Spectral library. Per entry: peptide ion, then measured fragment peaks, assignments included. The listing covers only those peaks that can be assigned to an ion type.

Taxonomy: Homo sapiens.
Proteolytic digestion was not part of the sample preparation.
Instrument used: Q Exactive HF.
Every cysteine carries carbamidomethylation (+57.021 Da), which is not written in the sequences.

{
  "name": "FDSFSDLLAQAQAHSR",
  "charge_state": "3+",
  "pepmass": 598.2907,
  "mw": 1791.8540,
  "productMz": [201.124,229.118,235.108,262.151,263.103,316.151,332.125,350.134,399.209,470.247,491.265,669.343,765.888,780.380,797.403,814.398,868.439,981.525,1094.611,1296.662],
  "i": [6.99,5.20,33.13,9.22,35.72,9.70,11.75,12.70,10.10,12.41,10.36,32.74,9.09,8.20,43.02,5.64,100.00,32.15,7.57,29.42],
  "assignment": ["int. DL-CO","int. DL","a2","y2","b2","int. SDL","b3-H2O","b3","y3","y4","y9++","y6","y14++","y7-NH3","y7","y15-H2O++","y8","y9","y10","y12"]
}
Certainty: 0.99